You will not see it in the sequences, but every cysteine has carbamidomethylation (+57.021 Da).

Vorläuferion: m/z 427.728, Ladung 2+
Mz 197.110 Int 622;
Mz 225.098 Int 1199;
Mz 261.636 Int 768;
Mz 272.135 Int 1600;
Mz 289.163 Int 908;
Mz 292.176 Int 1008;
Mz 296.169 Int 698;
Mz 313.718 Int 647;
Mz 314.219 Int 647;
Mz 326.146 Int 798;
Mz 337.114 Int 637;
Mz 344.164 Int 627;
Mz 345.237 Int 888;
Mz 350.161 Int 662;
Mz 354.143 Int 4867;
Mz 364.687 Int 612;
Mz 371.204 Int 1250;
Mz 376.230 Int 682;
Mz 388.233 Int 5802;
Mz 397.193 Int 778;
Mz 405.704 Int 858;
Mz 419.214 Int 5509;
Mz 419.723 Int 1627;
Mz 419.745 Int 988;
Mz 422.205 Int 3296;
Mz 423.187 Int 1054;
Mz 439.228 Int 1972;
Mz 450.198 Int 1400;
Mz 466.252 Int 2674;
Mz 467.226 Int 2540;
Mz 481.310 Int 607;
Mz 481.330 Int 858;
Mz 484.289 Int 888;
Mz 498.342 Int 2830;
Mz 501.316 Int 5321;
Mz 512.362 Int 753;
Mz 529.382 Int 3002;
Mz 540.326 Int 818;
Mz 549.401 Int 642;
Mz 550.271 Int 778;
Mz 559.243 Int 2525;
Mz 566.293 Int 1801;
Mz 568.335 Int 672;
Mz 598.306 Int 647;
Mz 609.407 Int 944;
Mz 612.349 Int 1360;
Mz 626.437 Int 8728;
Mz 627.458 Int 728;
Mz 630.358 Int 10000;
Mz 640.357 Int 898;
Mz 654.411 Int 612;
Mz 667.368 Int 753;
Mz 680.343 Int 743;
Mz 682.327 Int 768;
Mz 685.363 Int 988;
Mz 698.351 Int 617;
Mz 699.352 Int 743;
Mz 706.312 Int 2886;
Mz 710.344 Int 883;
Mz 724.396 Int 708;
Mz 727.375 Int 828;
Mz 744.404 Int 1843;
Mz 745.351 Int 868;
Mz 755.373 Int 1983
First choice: no reliable match

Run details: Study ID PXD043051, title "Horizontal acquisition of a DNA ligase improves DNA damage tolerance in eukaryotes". In terms of species, the sample is from Adineta vaga. Conditions of this sample: material: whole animal soluble protein extract. Enzyme used for proteolysis: trypsin. The data come from timsTOF Pro.